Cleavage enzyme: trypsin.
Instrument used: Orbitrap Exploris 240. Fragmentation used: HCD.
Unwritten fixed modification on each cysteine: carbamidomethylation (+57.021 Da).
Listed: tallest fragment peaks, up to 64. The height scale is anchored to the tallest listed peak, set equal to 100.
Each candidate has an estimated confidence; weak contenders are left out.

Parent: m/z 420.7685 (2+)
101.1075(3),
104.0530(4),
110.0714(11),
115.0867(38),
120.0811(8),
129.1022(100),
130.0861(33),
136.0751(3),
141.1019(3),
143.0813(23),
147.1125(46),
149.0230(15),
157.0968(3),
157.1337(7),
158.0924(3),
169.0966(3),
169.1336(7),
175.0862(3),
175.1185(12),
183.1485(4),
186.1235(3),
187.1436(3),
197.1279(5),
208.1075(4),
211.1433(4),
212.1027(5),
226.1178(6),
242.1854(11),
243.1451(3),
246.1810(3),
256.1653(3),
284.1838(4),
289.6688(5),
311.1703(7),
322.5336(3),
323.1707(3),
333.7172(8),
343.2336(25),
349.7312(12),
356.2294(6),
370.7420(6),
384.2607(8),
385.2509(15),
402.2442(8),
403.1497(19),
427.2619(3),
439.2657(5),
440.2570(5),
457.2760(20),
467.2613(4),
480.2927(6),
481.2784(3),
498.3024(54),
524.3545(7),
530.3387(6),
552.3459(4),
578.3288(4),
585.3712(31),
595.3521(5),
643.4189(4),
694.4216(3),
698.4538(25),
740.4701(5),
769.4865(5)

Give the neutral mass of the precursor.
Mass (neutral) 839.522 Da, computed as (m/z − 1.00728) × 2.

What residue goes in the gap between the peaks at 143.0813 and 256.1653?
They sit 113.0840 apart, and that matches leucine or isoleucine (L/I) (residue mass 113.0841).

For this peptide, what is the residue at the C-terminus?
Residue: lysine (K).

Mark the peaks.
y1: 147.1125
y2: 246.1810
y3: 343.2336
y4: 457.2760
y5: 585.3712
y6: 698.4538
y6^2: 349.7312
y7: 769.4865
y7^2: 385.2509
b2: 143.0813
b3: 256.1653
b4: 384.2607
b5: 498.3024
b6: 595.3521
b7: 694.4216
y1-18: 129.1022
y1-17: 130.0861
y4-18: 439.2657
b5-18: 480.2927
b5-17: 481.2784
b6-17: 578.3288
b6-17^2: 289.6688
a2: 115.0867
PV-28 internal: 169.1336
PV internal: 197.1279
NP internal: 212.1027
LK internal: 242.1854
KN internal: 243.1451
NPV internal: 311.1703
LKN internal: 356.2294
immonium K: 101.1075

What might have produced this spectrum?
AALKNPVK (prob. 0.99)

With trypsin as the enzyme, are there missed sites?
1, located after K4.

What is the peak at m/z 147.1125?
m/z 147.1125 is assigned as y1, that is, the last residue (K), charge 1+.

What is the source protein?
Probable ATP-dependent RNA helicase DDX47 (DDX47, Q9H0S4), residues 218 to 225.